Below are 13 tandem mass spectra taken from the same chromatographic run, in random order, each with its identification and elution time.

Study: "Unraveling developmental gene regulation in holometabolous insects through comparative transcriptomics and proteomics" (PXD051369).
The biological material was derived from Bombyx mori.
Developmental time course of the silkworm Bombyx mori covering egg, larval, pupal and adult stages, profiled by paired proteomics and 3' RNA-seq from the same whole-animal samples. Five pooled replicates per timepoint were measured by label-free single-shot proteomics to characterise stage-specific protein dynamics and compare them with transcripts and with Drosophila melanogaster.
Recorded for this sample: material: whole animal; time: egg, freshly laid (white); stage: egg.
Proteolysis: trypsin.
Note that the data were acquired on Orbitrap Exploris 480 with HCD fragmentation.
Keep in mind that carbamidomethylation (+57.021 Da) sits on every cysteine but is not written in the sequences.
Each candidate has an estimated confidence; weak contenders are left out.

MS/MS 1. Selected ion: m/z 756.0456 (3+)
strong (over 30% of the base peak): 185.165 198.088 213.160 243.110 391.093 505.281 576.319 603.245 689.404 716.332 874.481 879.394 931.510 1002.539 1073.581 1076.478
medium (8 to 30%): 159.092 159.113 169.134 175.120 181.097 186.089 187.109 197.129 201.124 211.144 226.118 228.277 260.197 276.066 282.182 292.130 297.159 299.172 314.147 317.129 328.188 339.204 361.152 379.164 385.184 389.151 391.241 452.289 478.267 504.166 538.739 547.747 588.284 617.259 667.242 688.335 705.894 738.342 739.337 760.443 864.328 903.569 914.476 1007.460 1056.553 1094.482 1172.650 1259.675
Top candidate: LVDCDIYQSVAAGNALANMLK
Reliability: 0.99
Marked peaks: 1073.581: y11, 931.510: y9, 185.165: a2, 1002.539: y10, 716.332: b6, 576.319: y5, 689.404: y6, 391.093: internal DCD, 603.245: b5, 505.281: y4, 213.160: b2, 1076.478: b9-18, 879.394: b7, 874.481: y8, 243.110: internal AGN, 760.443: y7, 361.152: internal YQS-18, 292.130: internal YQ, 1094.482: b9, 328.188: b3, 260.197: y2, 314.147: internal AAGN, 187.109: internal SV, 688.335: a6, 1259.675: y13, 276.066: internal DC, 391.241: y3, 317.129: internal ANM, 914.476: y9-17, 159.113: internal SV-28, 186.089: internal NA, 1007.460: b8, 299.172: internal NAL, 1172.650: y12, 389.151: internal CDI, 1056.553: y11-17, 379.164: internal YQS
tR = 112.3 min

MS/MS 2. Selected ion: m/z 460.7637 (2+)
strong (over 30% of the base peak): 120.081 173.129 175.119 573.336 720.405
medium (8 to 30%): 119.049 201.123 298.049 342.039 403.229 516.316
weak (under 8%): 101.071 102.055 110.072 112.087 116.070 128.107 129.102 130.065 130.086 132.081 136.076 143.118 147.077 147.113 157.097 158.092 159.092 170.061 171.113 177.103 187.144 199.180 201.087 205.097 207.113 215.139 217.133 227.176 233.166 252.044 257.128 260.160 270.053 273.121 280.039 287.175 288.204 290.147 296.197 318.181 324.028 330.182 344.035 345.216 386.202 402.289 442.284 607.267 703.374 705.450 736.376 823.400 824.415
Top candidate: SLFGLLDR
Reliability: 0.99
Marked peaks: 173.129: a2, 720.405: y6, 120.081: imm. F, 573.336: y5, 175.119: y1, 201.123: b2, 403.229: y3, 516.316: y4, 205.097: internal FG, 318.181: internal LFG, 290.147: y2, 273.121: y2-17, 158.092: y1-17, 386.202: y3-17, 177.103: internal FG-28, 703.374: y6-17, 143.118: internal GL-28, 199.180: internal LL-28, 112.087: imm. R-17, 227.176: internal LL, 171.113: internal GL, 287.175: y5(2+), 330.182: b3-18
tR = 101.8 min

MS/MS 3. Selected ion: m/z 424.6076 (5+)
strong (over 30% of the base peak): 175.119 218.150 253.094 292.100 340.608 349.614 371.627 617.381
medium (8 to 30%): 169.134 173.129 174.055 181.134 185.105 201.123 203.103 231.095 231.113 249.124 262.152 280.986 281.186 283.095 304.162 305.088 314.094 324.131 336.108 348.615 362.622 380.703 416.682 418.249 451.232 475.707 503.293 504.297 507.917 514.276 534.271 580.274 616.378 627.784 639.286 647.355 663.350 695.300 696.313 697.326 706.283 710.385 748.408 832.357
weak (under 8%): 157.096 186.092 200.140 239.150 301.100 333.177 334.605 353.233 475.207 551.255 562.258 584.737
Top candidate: EFVRPVHDAHVHDEFER
Reliability: 0.99
Marked peaks: 175.119: y1, 695.300: y5, 304.162: y2, 696.313: y11(2+), 416.682: y6(2+), 451.232: y3, 832.357: y6, 580.274: y4, 627.784: y10(2+), 514.276: b4-18, 249.124: a2, 562.258: y4-18
tR = 45.9 min

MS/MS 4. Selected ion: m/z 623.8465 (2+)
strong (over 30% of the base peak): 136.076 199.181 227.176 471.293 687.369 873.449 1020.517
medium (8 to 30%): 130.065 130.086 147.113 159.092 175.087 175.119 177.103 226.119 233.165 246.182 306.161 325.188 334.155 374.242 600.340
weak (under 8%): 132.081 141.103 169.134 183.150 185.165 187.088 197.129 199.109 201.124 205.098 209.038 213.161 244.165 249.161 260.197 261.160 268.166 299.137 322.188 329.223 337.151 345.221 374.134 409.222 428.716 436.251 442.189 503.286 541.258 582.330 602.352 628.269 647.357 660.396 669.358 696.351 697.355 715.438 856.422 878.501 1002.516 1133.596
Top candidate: ILFWSEPQVK
Reliability: 0.99
Marked peaks: 199.181: a2, 471.293: y4, 227.176: b2, 687.369: y6, 873.449: b7, 1020.517: y8, 159.092: imm. W, 226.119: internal PQ, 306.161: internal FW-28, 325.188: internal PQV, 147.113: y1, 233.165: internal LF-28, 334.155: internal FW, 246.182: y2, 130.086: y1-17, 374.242: b3, 600.340: y5, 1133.596: y9, 647.357: b5, 582.330: y5-18, 856.422: y7-17, 428.716: y7-17(2+), 261.160: internal LF, 669.358: y6-18
Likely interfering peptide: GFYYLVQDLK (2+, m/z 623.33): 205.098: b2, 260.197: y2, 503.286: y4, 602.352: y5, 715.438: y6, 878.501: y7
tR = 98.4 min

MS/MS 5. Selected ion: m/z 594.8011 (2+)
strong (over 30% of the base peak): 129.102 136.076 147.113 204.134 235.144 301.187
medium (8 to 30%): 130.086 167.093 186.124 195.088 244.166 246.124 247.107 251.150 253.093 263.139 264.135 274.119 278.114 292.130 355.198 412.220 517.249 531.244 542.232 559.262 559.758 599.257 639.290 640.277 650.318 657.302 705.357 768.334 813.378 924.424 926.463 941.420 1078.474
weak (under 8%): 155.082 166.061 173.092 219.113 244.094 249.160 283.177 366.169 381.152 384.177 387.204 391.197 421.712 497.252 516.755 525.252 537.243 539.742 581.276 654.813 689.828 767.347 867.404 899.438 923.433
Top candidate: YVIYNYEPK
Reliability: 0.99
Marked peaks: 136.076: imm. Y, 235.144: a2, 129.102: y1-18, 147.113: y1, 244.166: y2, 130.086: y1-17, 263.139: b2, 926.463: y7, 813.378: y6, 650.318: y5, 355.198: y3-18, 391.197: internal IYN
tR = 66.0 min

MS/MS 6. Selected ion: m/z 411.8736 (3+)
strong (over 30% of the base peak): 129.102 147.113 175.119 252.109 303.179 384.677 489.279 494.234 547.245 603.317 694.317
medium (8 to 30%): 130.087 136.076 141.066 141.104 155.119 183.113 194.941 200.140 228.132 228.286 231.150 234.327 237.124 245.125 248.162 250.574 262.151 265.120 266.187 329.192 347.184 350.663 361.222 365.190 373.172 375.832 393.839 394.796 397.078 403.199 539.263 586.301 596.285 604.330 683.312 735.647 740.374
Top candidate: HNIEHNQVSR
Reliability: 0.99
Marked peaks: 175.119: y1, 494.234: b4, 603.317: y5, 489.279: y4, 252.109: b2, 361.222: y3, 262.151: y2, 373.172: b6(2+), 365.190: b3, 740.374: y6, 347.184: b3-18, 245.125: y2-17, 586.301: y5-17
tR = 16.8 min

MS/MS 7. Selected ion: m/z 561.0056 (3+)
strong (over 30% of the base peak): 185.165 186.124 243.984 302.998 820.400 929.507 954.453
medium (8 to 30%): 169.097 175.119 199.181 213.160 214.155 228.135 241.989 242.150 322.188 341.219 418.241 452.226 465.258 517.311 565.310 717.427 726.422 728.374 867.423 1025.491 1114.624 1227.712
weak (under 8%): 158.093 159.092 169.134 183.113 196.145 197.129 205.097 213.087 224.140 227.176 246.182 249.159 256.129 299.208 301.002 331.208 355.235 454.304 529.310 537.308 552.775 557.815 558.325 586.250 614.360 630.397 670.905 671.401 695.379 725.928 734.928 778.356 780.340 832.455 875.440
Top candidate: IVQLIGKPDSIVSGVR
Reliability: 0.99
Marked peaks: 929.507: y9, 185.165: a2, 175.119: y1, 341.219: b3, 517.311: y5, 418.241: y4, 1114.624: y11, 213.160: b2, 717.427: y7, 726.422: y14-17(2+), 465.258: y9(2+), 1227.712: y12, 614.360: y12(2+), 832.455: y8, 299.208: internal IGK, 734.928: y14(2+), 671.401: y13(2+) isotope, 725.928: y14-18(2+), 557.815: y11(2+), 355.235: internal QLI, 670.905: y13(2+), 331.208: y3, 158.093: y1-17, 529.310: y10(2+), 630.397: y6, 454.304: b4
tR = 84.3 min

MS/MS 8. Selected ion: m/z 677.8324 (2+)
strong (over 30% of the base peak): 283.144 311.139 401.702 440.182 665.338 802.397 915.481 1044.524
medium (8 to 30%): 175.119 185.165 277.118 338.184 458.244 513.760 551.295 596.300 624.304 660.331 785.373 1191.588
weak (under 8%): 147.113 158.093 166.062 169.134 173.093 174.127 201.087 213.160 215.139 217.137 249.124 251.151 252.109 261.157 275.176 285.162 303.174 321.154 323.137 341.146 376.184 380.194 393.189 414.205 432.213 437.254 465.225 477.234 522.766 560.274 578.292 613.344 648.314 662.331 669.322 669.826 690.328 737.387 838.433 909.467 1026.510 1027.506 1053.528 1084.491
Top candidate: YFEIHNNVYR
Reliability: 0.99
Marked peaks: 802.397: y6, 283.144: a2, 665.338: y5, 311.139: b2, 1044.524: y8, 401.702: y6(2+), 915.481: y7, 440.182: b3, 175.119: y1, 458.244: y7(2+), 596.300: y9(2+), 551.295: y4, 277.118: internal FE, 785.373: y6-17, 513.760: y8-18(2+), 338.184: y2, 1191.588: y9, 251.151: internal IH, 249.124: internal FE-28, 522.766: y8(2+), 1027.506: y8-17, 252.109: internal HN, 648.314: y5-17, 465.225: internal HNNV, 437.254: y3, 1026.510: y8-18, 690.328: b5, 158.093: y1-17, 669.826: precursor-17(2+) isotope, 393.189: y6-17(2+), 669.322: precursor-17(2+), 380.194: internal EIH, 662.331: a5, 321.154: y2-17
tR = 59.1 min

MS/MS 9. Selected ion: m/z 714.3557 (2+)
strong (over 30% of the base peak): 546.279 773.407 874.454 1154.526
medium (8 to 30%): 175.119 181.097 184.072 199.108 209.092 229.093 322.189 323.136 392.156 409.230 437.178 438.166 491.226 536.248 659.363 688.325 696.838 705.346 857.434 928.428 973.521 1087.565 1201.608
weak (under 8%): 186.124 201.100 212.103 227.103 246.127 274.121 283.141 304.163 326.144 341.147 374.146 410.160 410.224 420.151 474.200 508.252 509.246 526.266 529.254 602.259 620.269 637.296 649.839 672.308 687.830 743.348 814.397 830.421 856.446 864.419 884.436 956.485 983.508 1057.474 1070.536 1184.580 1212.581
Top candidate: EPNNVTNLHSFR
Reliability: 0.99
Marked peaks: 874.454: y7, 546.279: y4, 773.407: y6, 973.521: y8, 536.248: b5-18, 175.119: y1, 323.136: b3-18, 659.363: y5, 437.178: b4-18, 1087.565: y9, 1201.608: y10, 209.092: b2-18, 199.108: a2, 229.093: internal NN, 705.346: precursor-18(2+), 322.189: y2, 857.434: y7-17, 438.166: b4-17, 227.103: b2, 201.100: internal NN-28, 864.419: b8-18, 1070.536: y9-17, 326.144: internal PNN, 649.839: y11(2+), 212.103: internal PN, 856.446: y7-18, 341.147: b3, 529.254: y4-17, 637.296: b6-18, 1184.580: y10-17, 526.266: internal PNNVT
tR = 50.5 min

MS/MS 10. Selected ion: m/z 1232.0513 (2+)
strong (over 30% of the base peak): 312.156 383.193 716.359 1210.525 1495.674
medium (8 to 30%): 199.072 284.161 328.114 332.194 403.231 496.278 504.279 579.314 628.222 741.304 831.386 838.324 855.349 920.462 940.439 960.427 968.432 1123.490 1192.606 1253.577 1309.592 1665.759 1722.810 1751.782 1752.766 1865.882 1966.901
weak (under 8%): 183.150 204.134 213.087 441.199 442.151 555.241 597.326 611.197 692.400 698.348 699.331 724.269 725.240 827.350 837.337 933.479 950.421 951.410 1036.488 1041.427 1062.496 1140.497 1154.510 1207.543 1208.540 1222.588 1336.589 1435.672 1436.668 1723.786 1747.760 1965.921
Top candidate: LPDDNGEGGIWVSYEDPDTAGQK
Reliability: 0.99
Marked peaks: 716.359: y7, 1210.525: y11, 1495.674: y13, 1309.592: y12, 504.279: y5, 332.194: y3, 831.386: y8, 855.349: b9, 1123.490: y10, 1722.810: y16, 968.432: b10, 838.324: b9-17, 403.231: y4, 960.427: y9, 1253.577: b12, 940.439: a10, 628.222: internal PDDNGE, 741.304: b7, 328.114: internal PDD, 951.410: b10-17, 441.199: b4, 555.241: b5, 950.421: b10-18, 1154.510: b11, 837.337: b9-18, 827.350: a9, 698.348: y7-18, 1747.760: b16, 699.331: y7-17, 213.087: internal PD, 183.150: a2
tR = 88.7 min

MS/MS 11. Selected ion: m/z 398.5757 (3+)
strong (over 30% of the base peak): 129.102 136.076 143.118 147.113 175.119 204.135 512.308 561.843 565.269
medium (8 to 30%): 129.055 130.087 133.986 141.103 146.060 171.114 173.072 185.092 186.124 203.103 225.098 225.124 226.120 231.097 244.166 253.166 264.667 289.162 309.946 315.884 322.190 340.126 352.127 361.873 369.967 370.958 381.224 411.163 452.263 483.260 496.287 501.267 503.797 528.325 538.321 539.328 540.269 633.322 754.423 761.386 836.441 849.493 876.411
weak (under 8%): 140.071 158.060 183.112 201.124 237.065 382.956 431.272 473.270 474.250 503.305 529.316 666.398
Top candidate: AVLRPEPQKR
Reliability: 0.99
Marked peaks: 512.308: y8(2+), 143.118: a2, 175.119: y1, 561.843: y9(2+), 528.325: y4, 754.423: y6, 503.797: y8-17(2+), 171.114: b2, 264.667: y4(2+), 496.287: internal LRPE, 483.260: internal EPQK, 666.398: b6, 431.272: y3, 503.305: y8-18(2+)
tR = 24.1 min

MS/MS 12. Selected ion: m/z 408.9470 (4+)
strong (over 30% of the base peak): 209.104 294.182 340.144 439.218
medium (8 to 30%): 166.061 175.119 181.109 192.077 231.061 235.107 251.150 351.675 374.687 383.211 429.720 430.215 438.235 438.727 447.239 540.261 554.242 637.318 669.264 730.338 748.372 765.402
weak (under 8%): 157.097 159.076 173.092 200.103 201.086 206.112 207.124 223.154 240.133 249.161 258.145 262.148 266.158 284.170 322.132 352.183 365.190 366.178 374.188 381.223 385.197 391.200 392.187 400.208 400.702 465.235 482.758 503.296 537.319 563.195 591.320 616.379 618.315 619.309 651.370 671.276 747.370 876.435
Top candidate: AHMVDDAQNNRPHK
Reliability: 0.99
Marked peaks: 209.104: b2, 340.144: b3, 439.218: b4, 438.727: y7-17(2+), 669.264: b6, 447.239: y7(2+), 765.402: y6, 181.109: a2, 748.372: y6-17, 383.211: y6(2+), 554.242: b5, 540.261: y9(2+), 231.061: internal DD, 322.132: b3-18, 651.370: y5, 482.758: y8(2+), 381.223: y3, 284.170: y2, 385.197: internal NNR, 200.103: internal AQ, 876.435: y7-17, 537.319: y4
tR = 18.6 min

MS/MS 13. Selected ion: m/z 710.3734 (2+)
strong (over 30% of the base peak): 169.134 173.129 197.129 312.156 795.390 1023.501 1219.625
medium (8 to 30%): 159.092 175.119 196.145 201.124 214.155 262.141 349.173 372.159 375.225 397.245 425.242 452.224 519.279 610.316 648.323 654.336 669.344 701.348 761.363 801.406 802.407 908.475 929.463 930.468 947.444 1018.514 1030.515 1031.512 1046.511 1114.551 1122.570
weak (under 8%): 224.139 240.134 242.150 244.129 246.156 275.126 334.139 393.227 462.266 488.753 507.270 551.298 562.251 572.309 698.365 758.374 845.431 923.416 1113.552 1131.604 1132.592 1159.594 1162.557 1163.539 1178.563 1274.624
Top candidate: TVPVDIFEGISDK
Reliability: 0.99
Marked peaks: 169.134: internal VP-28, 173.129: a2, 1023.501: y9, 312.156: internal PVD, 197.129: internal VP, 795.390: y7, 1219.625: y11, 1122.570: y10, 519.279: y5, 349.173: y3, 262.141: y2, 201.124: b2, 648.323: y6, 610.316: y11(2+), 908.475: y8, 397.245: b4, 425.242: internal PVDI, 701.348: internal PVDIFE, 334.139: internal FEG, 244.129: y2-18, 572.309: internal PVDIF
Likely interfering peptide: QIM(ox)TQFFNFAR (2+, m/z 709.85): 175.119: y1, 242.150: b2, 246.156: y2, 393.227: y3, 507.270: y4, 654.336: y5, 801.406: y6, 929.463: y7, 1030.515: y8
tR = 102.7 min